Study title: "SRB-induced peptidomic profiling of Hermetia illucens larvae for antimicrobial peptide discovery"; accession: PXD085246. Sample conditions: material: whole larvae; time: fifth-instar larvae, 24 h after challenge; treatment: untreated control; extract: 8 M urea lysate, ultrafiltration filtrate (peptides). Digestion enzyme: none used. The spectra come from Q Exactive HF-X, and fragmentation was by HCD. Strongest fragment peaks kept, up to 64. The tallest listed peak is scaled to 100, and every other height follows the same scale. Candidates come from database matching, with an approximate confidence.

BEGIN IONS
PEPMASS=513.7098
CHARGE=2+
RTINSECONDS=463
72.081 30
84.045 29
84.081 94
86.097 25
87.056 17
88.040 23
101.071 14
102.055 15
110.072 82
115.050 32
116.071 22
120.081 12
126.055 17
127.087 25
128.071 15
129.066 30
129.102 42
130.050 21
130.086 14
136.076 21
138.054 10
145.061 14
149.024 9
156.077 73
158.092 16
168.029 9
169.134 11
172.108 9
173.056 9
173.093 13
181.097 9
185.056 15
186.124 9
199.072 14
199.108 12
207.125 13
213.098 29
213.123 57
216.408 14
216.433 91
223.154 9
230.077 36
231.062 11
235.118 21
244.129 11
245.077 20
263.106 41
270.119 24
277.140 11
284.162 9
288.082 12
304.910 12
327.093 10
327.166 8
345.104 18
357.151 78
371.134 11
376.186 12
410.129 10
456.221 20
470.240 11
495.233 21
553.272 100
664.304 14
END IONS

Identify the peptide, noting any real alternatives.
GGDDEPVSGGH 0.99

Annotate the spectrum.
72.081 immonium V
84.045 immonium E-H2O
87.056 a2
88.040 immonium D
102.055 immonium E
110.072 immonium H
115.050 b2
156.077 y1
213.098 y2
230.077 b3
244.129 internal-VSG
270.119 y3
277.140 y6++
284.162 internal-PVS
288.082 internal-GDD
327.093 b4-H2O
345.104 b4
357.151 y4
456.221 y5
553.272 y6
664.304 y7-H2O

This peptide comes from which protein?
Uncharacterized protein (HERILL_LOCUS12053, A0A7R8UZL1), residues 104 to 114.

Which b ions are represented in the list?
b2, b3 and b4.

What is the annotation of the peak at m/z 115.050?
mz=115.050; ion=b2; description=the first 2 residues (GG), charge 1+